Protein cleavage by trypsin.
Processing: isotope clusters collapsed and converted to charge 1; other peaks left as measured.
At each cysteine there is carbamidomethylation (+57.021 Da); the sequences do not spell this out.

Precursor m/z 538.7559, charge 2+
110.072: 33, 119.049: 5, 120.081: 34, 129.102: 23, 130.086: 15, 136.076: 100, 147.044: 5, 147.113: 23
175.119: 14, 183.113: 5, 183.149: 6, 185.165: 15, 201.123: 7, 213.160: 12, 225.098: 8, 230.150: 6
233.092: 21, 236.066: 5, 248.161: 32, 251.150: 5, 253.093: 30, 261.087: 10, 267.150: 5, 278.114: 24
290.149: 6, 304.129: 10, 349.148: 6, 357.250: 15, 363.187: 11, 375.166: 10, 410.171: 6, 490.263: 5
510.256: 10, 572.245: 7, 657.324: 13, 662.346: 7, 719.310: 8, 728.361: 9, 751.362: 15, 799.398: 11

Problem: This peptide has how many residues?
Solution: 9 residues long.

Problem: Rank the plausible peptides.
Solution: YNAAFFDTK
Confidence: secure, 99%

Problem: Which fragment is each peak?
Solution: 120.081 imm F | 129.102 y1-H2O+ | 130.086 y1-NH3+ | 136.076 imm Y | 147.113 y1+ | 230.150 y2-H2O+ | 248.161 y2+ | 261.087 b2-NH3+ | 278.114 b2+ | 290.149 int. AAF | 349.148 b3+ | 363.187 y3+ | 410.171 int. FFD | 510.256 y4+ | 657.324 y5+ | 728.361 y6+ | 799.398 y7+

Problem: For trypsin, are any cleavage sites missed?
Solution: The peptide contains none.